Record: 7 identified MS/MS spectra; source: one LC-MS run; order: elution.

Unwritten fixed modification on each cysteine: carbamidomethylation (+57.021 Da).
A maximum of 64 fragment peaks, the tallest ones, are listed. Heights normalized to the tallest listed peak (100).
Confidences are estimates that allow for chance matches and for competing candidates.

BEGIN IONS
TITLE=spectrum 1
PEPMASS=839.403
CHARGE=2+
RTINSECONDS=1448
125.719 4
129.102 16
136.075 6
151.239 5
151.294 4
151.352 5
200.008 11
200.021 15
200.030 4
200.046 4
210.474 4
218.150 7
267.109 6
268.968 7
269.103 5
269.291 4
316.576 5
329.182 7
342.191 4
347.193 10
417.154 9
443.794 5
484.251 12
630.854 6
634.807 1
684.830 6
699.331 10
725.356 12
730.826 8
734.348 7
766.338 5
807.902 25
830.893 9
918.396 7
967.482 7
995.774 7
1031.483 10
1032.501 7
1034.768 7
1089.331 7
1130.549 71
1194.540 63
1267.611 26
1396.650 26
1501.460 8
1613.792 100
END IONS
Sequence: VAAM[+15.9949]REDELYHEAK
How sure: 0.90
Fragment ions: {"y1-H2O": 129.10, "imm Y": 136.08, "y2": 218.15, "y3-H2O": 329.18, "y3": 347.19, "y4": 484.25, "b7-CH4SO": 725.36, "b12(2+)": 730.83, "b13(2+)": 766.34, "parent-NH3(2+)": 830.89, "b8": 918.40, "b9-CH4SO": 967.48, "b9": 1031.48, "b10-CH4SO": 1130.55, "b10": 1194.54, "b11-CH4SO": 1267.61, "b12-CH4SO": 1396.65}

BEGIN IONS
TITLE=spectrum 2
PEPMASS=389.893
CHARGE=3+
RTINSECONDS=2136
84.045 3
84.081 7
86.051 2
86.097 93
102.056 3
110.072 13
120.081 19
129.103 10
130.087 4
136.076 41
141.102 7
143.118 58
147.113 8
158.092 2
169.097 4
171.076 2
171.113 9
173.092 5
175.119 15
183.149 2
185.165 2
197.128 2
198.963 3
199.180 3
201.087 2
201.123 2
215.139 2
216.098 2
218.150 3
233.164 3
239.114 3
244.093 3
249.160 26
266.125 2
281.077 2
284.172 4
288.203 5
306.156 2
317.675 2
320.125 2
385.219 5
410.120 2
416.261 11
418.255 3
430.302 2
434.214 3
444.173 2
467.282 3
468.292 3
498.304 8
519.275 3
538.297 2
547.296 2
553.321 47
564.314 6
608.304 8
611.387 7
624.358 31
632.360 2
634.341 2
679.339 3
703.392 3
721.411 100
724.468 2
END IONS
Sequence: GLYIPAHQIR
How sure: 0.99
Fragment ions: {"imm Q-NH3": 84.05, "imm L/I": 86.10, "imm H": 110.07, "imm Y": 136.08, "internal-PA-CO": 141.10, "a2": 143.12, "y1-NH3": 158.09, "internal-PA": 169.10, "b2": 171.11, "y1": 175.12, "internal-HQ": 266.13, "y2": 288.20, "internal-PAH": 306.16, "y3": 416.26, "internal-PAHQ": 434.21, "internal-PAHQI": 547.30, "y4": 553.32, "y5": 624.36, "y6": 721.41}
Further peaks fit a co-eluting peptide: NEAEILLTHK (3+, m/z 389.88): y1 147.11, b2 244.09, y2 284.17, y3 385.22, b4 444.17, y4 498.30, y5 611.39, y6 724.47

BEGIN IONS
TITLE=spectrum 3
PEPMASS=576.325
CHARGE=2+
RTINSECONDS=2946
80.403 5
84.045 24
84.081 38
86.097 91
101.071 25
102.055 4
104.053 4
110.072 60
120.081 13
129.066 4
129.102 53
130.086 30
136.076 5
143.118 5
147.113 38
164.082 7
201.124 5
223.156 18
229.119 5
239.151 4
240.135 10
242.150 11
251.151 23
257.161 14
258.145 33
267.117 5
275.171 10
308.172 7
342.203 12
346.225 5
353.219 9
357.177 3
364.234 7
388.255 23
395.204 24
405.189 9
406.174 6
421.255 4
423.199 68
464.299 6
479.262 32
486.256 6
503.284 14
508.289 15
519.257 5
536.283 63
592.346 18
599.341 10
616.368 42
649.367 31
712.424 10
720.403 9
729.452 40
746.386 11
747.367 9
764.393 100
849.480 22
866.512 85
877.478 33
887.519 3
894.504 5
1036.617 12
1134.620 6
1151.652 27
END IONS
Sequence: [+42.0106]-IFLSNFIQK
How sure: 0.98
Fragment ions: {"imm Q-NH3": 84.05, "imm K-NH3": 84.08, "imm L/I": 86.10, "imm Q": 101.07, "imm F": 120.08, "y1-H2O": 129.10, "y1-NH3": 130.09, "y1": 147.11, "y2-H2O": 257.16, "y2-NH3": 258.15, "y2": 275.17, "y3": 388.26, "b4": 503.28, "y5": 649.37, "b6-H2O": 746.39, "b6-NH3": 747.37, "b6": 764.39, "y7": 849.48, "b7": 877.48}

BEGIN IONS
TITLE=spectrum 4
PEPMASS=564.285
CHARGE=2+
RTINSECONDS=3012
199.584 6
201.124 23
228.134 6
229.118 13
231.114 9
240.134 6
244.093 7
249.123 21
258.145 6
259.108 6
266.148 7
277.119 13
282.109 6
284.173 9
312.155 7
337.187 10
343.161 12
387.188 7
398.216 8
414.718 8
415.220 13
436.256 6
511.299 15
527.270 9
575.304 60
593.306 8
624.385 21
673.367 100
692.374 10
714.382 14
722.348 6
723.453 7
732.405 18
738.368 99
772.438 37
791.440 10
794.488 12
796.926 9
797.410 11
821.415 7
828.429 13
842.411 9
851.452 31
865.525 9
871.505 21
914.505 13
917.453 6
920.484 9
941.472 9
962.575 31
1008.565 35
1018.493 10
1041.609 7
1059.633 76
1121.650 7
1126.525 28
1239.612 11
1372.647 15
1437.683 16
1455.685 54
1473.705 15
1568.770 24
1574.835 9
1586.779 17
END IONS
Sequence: EFIYGLEEK
How sure: 0.90
Fragment ions: {"a2": 249.12, "y2-H2O": 258.15, "b2-H2O": 259.11, "b2": 277.12, "y3-H2O": 387.19, "y5": 575.30, "y6": 738.37, "y7": 851.45}
Further peaks fit a co-eluting peptide: GIDTIVVDHHTPQETLPPAAVIINHK (5+, m/z 563.91): y2 284.17, y3 398.22, y4 511.30, y5 624.39, y6 723.45, y7 794.49, y8 865.53, y9 962.58, y10 1059.63

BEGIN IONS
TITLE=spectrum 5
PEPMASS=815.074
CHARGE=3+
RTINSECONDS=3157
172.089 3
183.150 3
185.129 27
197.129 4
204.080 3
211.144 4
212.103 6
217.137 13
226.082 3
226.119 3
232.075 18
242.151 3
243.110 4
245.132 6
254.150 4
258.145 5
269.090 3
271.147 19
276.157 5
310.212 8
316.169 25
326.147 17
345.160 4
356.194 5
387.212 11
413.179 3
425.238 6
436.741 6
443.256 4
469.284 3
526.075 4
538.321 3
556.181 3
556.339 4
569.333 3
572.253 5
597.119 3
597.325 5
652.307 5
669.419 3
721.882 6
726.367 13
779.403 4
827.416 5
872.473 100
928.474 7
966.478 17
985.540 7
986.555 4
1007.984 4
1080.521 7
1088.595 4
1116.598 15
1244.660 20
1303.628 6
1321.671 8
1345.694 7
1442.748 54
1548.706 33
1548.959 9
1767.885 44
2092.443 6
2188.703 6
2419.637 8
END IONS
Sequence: ALMLCSPNNPTGAMIPKEELEK
How sure: 0.99
Fragment ions: {"internal-IP-CO": 183.15, "b2": 185.13, "internal-IP": 211.14, "internal-PN": 212.10, "internal-LM-CO": 217.14, "internal-LM": 245.13, "y2-H2O": 258.15, "y2": 276.16, "b3": 316.17, "internal-PNN": 326.15, "internal-SPNN": 413.18, "y7(2+)": 436.74, "internal-PKEEL": 597.33, "y13(2+)": 721.88, "internal-PKEELE": 726.37, "y15-NH3(2+)": 827.42, "y7": 872.47, "y18(2+)": 1007.98, "y9": 1116.60, "y11": 1244.66, "y12": 1345.69, "y13": 1442.75, "y16": 1767.89}

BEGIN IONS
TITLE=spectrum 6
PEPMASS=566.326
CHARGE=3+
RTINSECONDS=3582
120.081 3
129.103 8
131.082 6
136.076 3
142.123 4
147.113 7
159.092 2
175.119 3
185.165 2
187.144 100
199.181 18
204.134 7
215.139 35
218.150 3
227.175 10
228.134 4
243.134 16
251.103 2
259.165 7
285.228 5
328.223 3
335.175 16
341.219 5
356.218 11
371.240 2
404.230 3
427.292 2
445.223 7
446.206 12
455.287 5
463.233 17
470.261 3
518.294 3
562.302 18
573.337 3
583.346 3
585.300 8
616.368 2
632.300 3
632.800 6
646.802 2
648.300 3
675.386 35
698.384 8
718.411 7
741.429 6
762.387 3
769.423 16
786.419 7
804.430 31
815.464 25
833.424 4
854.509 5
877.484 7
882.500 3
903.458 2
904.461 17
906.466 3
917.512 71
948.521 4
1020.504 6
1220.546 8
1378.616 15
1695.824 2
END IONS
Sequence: RDEALIAIPSITIER
How sure: 0.90
Fragment ions: {"y1": 175.12, "y4": 518.29, "b5": 585.30, "b6": 698.38, "y6": 718.41, "a7": 741.43, "b7": 769.42, "y7": 815.46, "a8": 854.51, "b8": 882.50}
Further peaks fit a co-eluting peptide: TILELVQMGK (2+, m/z 566.33): y1 147.11, y2 204.13, b2 215.14, b3 328.22, y3 335.18, y4 463.23, y5 562.30, y6 675.39, y7 804.43, y8 917.51

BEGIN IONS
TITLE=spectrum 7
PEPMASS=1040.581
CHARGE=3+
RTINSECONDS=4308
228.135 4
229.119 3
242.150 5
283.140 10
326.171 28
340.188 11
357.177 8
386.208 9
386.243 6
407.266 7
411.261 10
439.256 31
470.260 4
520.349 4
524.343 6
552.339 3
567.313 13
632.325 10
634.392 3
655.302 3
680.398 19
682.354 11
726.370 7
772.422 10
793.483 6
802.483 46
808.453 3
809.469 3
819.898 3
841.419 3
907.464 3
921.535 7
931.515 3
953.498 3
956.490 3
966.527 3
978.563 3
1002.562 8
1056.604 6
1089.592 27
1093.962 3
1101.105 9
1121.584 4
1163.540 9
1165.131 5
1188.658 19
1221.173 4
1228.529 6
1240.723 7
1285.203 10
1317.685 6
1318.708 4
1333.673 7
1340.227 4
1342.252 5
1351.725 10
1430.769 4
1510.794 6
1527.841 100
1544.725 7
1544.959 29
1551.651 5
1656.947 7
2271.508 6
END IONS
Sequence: IPIDIQLQGTASNIKPLEVSAEPANIFLK
How sure: 0.98
Fragment ions: {"internal-NI": 228.14, "internal-ID": 229.12, "internal-IQ": 242.15, "internal-PAN": 283.14, "internal-PID": 326.17, "internal-PLE": 340.19, "internal-DIQ": 357.18, "y3": 407.27, "a4": 411.26, "b4": 439.26, "internal-IDIQ": 470.26, "y4": 520.35, "a5": 524.34, "b5": 552.34, "internal-PIDIQ": 567.31, "y5": 634.39, "b6": 680.40, "b7": 793.48, "y7": 802.48, "b8": 921.54, "b9": 978.56, "y9": 1002.56, "y10": 1089.59, "y11": 1188.66, "b13": 1351.73, "y14": 1527.84}

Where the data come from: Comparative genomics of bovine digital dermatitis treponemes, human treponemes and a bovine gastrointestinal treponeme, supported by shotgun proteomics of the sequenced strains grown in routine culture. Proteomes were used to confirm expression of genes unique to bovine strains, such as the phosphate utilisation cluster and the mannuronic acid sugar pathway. The sample: organism: Treponema phagedenis; material: cell pellet. Protease used: trypsin. The instrument used was Q Exactive.